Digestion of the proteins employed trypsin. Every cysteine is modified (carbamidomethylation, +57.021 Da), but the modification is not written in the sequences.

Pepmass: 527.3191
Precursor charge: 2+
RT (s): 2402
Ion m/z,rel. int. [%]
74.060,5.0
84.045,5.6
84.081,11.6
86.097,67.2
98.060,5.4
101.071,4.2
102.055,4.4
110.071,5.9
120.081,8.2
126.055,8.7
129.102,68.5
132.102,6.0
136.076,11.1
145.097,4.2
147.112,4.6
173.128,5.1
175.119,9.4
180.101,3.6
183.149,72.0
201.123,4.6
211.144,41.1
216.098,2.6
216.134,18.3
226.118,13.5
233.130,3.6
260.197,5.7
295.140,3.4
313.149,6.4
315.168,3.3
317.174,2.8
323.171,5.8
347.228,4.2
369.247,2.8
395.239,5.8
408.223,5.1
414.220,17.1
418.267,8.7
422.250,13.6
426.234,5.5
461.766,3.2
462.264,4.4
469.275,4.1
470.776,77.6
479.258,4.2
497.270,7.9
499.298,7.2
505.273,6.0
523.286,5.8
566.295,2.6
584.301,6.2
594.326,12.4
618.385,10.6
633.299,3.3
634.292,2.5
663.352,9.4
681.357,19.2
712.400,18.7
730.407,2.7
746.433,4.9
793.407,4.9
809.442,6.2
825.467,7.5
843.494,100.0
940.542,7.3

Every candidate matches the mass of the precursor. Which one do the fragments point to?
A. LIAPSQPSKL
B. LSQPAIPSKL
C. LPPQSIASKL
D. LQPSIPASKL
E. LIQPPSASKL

Candidate C, LPPQSIASKL.

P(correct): 99%
Assigned peaks:
y8: 843.49
y9 2+: 470.78
a2: 183.15
Imm-L/I: 86.10
b2: 211.14
int(SK): 216.13
y8 2+: 422.25
int(PQ): 226.12
int(PPQSIA): 594.33
Imm-K-NH3: 84.08
y6: 618.39
y4: 418.27
int(PQSIA): 497.27
y9: 940.54
int(PQS): 313.15
int(PQSIAS): 584.30
b5-H2O: 505.27
y1: 132.10
b5: 523.29
int(PPQ): 323.17
y2: 260.20
Imm-Q-NH3: 84.05
int(PQSI): 426.23
int(SI-CO): 173.13
y7: 746.43
int(SI): 201.12
y9-NH3 2+: 462.26
Imm-Q: 101.07
y3: 347.23
int(PQS-H2O): 295.14
b9 2+: 461.77
int(QS): 216.10